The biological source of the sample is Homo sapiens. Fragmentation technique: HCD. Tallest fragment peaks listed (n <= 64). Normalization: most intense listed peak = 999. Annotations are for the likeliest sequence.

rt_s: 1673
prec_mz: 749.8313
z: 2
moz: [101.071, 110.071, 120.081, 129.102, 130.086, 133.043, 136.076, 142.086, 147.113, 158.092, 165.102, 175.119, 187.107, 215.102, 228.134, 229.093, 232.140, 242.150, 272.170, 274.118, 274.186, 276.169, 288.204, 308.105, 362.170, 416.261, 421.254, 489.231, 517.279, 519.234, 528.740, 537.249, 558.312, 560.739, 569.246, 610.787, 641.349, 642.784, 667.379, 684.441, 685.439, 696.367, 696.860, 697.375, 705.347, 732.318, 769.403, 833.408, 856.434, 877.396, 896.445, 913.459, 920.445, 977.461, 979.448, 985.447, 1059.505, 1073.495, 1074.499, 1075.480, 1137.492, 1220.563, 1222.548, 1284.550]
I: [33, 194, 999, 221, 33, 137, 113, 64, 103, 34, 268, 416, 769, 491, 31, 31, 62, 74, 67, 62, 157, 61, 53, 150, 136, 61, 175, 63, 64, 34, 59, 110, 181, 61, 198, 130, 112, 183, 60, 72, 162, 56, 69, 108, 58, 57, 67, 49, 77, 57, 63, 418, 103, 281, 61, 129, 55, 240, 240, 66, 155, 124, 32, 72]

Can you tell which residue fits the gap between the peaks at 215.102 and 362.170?
Between the peaks lies a gap of 147.068, matching phenylalanine (F), for which the residue mass is 147.068.

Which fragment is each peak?
175.119 (y1), 274.186 (y2), 421.254 (y3), 558.312 (y4), 705.347 (y5), 833.408 (y6), 920.445 (y7), 977.461 (y8), 489.231 (y8^2), 1137.492 (y9), 569.246 (y9^2), 1284.550 (y10), 642.784 (y10^2), 215.102 (b2), 362.170 (b3), 158.092 (y1-NH3), 641.349 (y5-CH4SO), 769.403 (y6-CH4SO), 856.434 (y7-CH4SO), 913.459 (y8-CH4SO), 1073.495 (y9-CH4SO), 537.249 (y9-CH4SO^2), 560.739 (y9-NH3^2), 1220.563 (y10-CH4SO), 610.787 (y10-CH4SO^2), 187.107 (a2), 308.105 (internal-FC(cam)), 101.071 (immonium Q), 110.071 (immonium H), 120.081 (immonium F), 133.043 (immonium C(cam)), 1074.499 (y9-CH4SO+i)

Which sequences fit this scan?
DVFC(cam)GSQM(ox)HFVR (99%)

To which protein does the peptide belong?
Glucose-6-phosphate 1-dehydrogenase (G6PD, P11413), residues 443 to 454.

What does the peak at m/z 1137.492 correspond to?
The ion at m/z 1137.492 is y9, corresponding to the last 9 residues (CGSQMHFVR), charge 1+.